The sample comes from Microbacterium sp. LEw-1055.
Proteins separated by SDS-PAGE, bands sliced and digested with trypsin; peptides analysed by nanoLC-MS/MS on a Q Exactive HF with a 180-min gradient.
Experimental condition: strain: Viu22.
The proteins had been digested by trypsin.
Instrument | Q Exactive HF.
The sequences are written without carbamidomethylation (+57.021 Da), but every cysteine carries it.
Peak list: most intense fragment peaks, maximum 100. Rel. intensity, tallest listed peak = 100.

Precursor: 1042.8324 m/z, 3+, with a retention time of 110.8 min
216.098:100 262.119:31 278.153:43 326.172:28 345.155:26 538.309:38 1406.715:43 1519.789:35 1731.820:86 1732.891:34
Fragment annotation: 278.153 is y2, 538.309 is y4, 1406.715 is y12, 1519.789 is y13, 216.098 is b3, 345.155 is b4-H2O, 262.119 is internal-FN, 326.172 is internal-PDL
Assignment: SAGFNTALGDEGGFAPDLPSNREGLDFLMK, probability 0.60
Precursor neutral mass: 3125.475 Da